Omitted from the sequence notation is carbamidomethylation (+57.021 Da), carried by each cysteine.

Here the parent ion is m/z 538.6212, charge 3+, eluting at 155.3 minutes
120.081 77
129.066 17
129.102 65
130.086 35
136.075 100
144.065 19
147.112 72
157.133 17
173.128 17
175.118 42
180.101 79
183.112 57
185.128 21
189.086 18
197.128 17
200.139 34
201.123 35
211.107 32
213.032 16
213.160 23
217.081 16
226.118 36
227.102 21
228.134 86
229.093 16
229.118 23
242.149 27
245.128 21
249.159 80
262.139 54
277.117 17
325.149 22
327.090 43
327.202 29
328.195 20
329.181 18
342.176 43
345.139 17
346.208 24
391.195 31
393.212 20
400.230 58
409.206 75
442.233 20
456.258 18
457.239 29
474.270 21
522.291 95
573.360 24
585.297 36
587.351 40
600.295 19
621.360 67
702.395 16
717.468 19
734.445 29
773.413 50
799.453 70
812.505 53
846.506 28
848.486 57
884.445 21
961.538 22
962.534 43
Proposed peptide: DTQIAALQGELQQAK
Estimated probability: 99%
Formula: C68H116N20O25 | Monoisotopic mass: 1612.8420 Da | From protein: Ribosome-binding protein 1a (rrbp1a, B8A4D7) | Residues: 879-893 | Protein's organism: Danio rerio | Residues the ladder does not order: D1-T2, I4-A6, L7-Q8, G9-E10, Q13-A14
Peak annotations: y(1) at 147.112 | y(1)-H2O at 129.102 | y(7) at 773.413 | y(5) at 587.351 | y(1)-NH3 at 130.086 | y(2)-NH3 at 201.123 | y(2)-H2O at 200.139 | y(4)-NH3 at 457.239 | y(3) at 346.208 | y(8)-NH3 at 884.445 | y(4) at 474.270 | y(8)-H2O^2 at 442.233 | y(3)-H2O at 328.195 | b(6) at 600.295 | a(2) at 189.086 | y(3)-NH3 at 329.181 | y(4)-H2O at 456.258 | b(3) at 345.139 | b(2) at 217.081

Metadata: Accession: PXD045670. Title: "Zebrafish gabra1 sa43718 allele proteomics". The sample was prepared from Danio rerio. The sample: material: whole brain homogenate. The enzyme used for digestion was trypsin. Measured on Q Exactive.